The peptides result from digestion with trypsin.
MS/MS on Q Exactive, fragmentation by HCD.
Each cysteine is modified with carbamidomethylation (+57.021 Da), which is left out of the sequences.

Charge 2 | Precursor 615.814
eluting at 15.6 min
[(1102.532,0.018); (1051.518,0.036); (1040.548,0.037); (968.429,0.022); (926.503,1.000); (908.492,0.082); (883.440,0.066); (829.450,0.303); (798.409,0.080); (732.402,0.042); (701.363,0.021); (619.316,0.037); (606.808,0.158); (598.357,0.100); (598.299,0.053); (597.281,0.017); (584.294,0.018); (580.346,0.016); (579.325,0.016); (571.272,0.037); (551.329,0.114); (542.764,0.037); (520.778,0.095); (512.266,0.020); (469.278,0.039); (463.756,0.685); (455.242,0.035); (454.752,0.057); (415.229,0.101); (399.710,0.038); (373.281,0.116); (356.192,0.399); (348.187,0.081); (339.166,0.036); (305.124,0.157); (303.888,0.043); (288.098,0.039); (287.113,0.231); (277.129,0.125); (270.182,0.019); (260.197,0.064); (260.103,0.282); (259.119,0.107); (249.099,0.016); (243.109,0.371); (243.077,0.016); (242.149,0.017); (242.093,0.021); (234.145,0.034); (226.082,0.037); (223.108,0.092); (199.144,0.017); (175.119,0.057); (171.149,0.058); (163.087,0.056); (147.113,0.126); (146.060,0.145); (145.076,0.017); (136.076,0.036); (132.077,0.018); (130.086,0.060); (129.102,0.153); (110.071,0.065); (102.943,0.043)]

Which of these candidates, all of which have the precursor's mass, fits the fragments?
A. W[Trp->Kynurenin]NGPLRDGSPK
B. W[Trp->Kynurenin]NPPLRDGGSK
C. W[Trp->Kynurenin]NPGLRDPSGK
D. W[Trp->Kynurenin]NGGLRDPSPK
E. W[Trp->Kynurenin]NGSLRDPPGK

Answer: B
b and y ion matches: 7 for A, 14 for B, 9 for C, 7 for D and 7 for E.

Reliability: 0.90
Peak identities: 129.10 = y1-H2O+ | 130.09 = y1-NH3+ | 147.11 = y1+ | 163.09 = a1+ | 223.11 = y5-H2O++ | 234.15 = y2+ | 277.13 = a2+ | 287.11 = b2-H2O+ | 288.10 = b2-NH3+ | 305.12 = b2+ | 348.19 = y4+ | 415.23 = y8++ | 454.75 = y9-H2O++ | 455.24 = y9-NH3++ | 463.76 = y9++ | 512.27 = y10-NH3++ | 520.78 = y10++ | 542.76 = b10++ | 579.33 = internal-PPLRD | 606.81 = precursor-H2O++ | 619.32 = y6+ | 732.40 = y7+ | 829.45 = y8+ | 883.44 = b7+ | 908.49 = y9-H2O+ | 926.50 = y9+ | 1040.55 = y10+